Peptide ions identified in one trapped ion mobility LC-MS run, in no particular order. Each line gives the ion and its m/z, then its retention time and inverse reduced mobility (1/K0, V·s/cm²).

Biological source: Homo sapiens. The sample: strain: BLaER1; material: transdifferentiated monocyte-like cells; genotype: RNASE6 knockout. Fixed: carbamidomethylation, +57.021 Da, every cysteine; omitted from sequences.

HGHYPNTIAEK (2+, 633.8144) RT 6.8 min; 1/K0 = 0.933
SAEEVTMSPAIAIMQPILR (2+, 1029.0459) RT 87.8 min; 1/K0 = 1.197
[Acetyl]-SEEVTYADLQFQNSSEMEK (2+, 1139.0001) RT 75.4 min; 1/K0 = 1.291
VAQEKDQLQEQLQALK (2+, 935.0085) RT 49.3 min; 1/K0 = 1.161
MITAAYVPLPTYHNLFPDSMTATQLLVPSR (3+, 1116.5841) RT 89.6 min; 1/K0 = 1.088
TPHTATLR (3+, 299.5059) RT 4.5 min; 1/K0 = 0.683
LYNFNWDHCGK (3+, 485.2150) RT 45.8 min; 1/K0 = 0.754
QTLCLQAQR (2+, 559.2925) RT 21.6 min; 1/K0 = 0.892
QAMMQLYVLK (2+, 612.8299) RT 67.1 min; 1/K0 = 0.948
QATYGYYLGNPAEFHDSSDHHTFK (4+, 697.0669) RT 50.0 min; 1/K0 = 0.917
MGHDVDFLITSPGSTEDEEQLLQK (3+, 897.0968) RT 74.3 min; 1/K0 = 0.979
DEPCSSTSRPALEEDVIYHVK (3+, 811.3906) RT 51.0 min; 1/K0 = 1.023
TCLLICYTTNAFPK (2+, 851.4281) RT 75.9 min; 1/K0 = 1.162
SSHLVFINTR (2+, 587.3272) RT 31.7 min; 1/K0 = 0.922
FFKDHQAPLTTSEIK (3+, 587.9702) RT 44.8 min; 1/K0 = 0.845
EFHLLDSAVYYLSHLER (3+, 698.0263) RT 90.6 min; 1/K0 = 0.966
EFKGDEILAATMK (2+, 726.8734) RT 56.6 min; 1/K0 = 0.991
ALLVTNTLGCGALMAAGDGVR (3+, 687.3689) RT 78.7 min; 1/K0 = 0.976
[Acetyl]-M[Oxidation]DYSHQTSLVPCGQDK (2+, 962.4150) RT 39.0 min; 1/K0 = 1.143
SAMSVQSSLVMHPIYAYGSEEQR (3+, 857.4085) RT 67.8 min; 1/K0 = 0.979
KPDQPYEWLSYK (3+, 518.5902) RT 54.2 min; 1/K0 = 0.766
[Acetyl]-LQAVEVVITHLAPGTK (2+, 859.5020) RT 86.2 min; 1/K0 = 1.162
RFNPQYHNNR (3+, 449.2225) RT 6.4 min; 1/K0 = 0.765
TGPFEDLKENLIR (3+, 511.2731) RT 66.1 min; 1/K0 = 0.801
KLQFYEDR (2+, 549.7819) RT 20.6 min; 1/K0 = 0.880
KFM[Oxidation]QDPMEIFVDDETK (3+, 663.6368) RT 69.4 min; 1/K0 = 0.874
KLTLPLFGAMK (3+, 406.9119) RT 72.2 min; 1/K0 = 0.739
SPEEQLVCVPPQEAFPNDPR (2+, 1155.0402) RT 66.6 min; 1/K0 = 1.225
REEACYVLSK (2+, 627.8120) RT 15.5 min; 1/K0 = 0.927
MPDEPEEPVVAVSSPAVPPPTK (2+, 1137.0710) RT 63.2 min; 1/K0 = 1.219
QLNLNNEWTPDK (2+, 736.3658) RT 50.4 min; 1/K0 = 0.973
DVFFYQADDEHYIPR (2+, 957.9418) RT 68.9 min; 1/K0 = 1.166
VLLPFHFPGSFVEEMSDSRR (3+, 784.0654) RT 84.6 min; 1/K0 = 1.017
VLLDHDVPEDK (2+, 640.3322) RT 25.7 min; 1/K0 = 0.951
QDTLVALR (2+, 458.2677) RT 34.2 min; 1/K0 = 0.821
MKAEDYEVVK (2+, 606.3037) RT 20.5 min; 1/K0 = 0.903
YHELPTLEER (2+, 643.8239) RT 30.0 min; 1/K0 = 0.932
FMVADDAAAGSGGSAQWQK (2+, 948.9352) RT 48.7 min; 1/K0 = 1.126
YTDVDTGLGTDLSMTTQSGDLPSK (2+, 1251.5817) RT 69.2 min; 1/K0 = 1.299
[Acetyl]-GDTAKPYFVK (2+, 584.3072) RT 34.4 min; 1/K0 = 0.965
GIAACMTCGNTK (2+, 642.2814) RT 18.1 min; 1/K0 = 0.912
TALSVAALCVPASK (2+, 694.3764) RT 61.5 min; 1/K0 = 0.972
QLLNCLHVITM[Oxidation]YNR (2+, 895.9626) RT 63.4 min; 1/K0 = 1.135
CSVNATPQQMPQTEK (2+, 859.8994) RT 21.6 min; 1/K0 = 1.053
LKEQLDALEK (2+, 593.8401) RT 25.7 min; 1/K0 = 0.903
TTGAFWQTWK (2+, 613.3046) RT 66.0 min; 1/K0 = 0.892
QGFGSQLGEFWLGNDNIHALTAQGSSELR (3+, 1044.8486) RT 85.7 min; 1/K0 = 1.063
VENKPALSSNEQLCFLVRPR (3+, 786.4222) RT 57.2 min; 1/K0 = 0.993
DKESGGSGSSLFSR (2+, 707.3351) RT 18.7 min; 1/K0 = 0.964
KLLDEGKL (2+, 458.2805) RT 24.9 min; 1/K0 = 0.816
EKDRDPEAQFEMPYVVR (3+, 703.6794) RT 56.6 min; 1/K0 = 0.865
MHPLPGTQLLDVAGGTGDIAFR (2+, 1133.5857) RT 80.8 min; 1/K0 = 1.282
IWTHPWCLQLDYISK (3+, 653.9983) RT 78.0 min; 1/K0 = 0.838
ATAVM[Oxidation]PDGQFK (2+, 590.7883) RT 19.1 min; 1/K0 = 0.881
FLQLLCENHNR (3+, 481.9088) RT 44.7 min; 1/K0 = 0.781
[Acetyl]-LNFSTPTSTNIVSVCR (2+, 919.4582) RT 73.8 min; 1/K0 = 1.115
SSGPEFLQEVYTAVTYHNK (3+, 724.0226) RT 84.9 min; 1/K0 = 0.951
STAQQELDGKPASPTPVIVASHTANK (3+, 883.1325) RT 34.8 min; 1/K0 = 1.029
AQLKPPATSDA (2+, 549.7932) RT 17.2 min; 1/K0 = 0.859
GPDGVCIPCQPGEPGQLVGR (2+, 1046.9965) RT 62.4 min; 1/K0 = 1.141
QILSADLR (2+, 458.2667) RT 34.6 min; 1/K0 = 0.816
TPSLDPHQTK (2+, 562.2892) RT 9.0 min; 1/K0 = 0.886
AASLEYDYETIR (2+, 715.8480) RT 50.0 min; 1/K0 = 0.973
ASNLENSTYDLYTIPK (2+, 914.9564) RT 65.1 min; 1/K0 = 1.101
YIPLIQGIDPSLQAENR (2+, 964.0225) RT 81.2 min; 1/K0 = 1.111
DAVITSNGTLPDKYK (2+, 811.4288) RT 35.6 min; 1/K0 = 1.086
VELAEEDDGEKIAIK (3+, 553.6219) RT 40.3 min; 1/K0 = 0.845
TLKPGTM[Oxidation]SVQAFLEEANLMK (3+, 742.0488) RT 81.5 min; 1/K0 = 0.924
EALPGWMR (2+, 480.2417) RT 52.2 min; 1/K0 = 0.813
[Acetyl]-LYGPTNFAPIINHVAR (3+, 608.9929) RT 78.9 min; 1/K0 = 0.892